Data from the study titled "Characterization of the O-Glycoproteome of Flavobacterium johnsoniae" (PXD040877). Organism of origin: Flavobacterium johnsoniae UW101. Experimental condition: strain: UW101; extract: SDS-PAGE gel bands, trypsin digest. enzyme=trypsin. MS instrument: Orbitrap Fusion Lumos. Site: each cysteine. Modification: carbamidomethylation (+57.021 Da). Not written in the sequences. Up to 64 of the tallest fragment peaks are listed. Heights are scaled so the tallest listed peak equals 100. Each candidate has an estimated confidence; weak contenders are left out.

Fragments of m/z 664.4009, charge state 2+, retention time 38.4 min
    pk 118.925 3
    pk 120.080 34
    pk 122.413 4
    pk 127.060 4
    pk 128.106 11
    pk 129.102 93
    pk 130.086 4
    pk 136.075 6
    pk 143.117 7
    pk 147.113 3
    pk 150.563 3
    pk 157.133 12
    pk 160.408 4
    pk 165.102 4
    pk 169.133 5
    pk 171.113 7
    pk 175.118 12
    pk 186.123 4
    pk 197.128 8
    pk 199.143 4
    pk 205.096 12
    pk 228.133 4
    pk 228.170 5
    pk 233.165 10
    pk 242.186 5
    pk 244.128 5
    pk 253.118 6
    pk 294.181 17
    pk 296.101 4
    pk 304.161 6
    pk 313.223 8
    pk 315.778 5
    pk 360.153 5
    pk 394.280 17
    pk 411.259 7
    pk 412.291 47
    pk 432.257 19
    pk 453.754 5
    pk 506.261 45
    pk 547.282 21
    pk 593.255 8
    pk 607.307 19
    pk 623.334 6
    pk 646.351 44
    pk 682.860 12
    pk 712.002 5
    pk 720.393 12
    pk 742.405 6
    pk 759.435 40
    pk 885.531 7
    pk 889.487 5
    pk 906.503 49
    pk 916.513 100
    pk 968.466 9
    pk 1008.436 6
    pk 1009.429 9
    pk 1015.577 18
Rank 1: ALKVPVITPDFK, 99%
Molecular formula: C64H106N14O16 | Theoretical neutral mass: 1326.7911 Da | Precursor error: -2.9 ppm | Share of listed intensity explained: 53% | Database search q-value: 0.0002 | Protein's organism: Flavobacterium johnsoniae | Residues whose order the peaks leave open: A1-K3, P5-V6, P9-D10
Ions assigned: 147.113 is y1 +K | 294.181 is y2 +F | 506.261 is y4 +PD | 607.307 is y5 +T | 720.393 is y6 +I | 916.513 is y8 +PV | 1015.577 is y9 +V | 313.223 is b3 +ALK | 412.291 is b4 +V | 129.102 is y1-H2O | 130.086 is y1-NH3 | 394.280 is b4-H2O | 157.133 is a2 | 360.153 is int. PDF | 411.259 is int. PVIT | 120.080 is Imm-F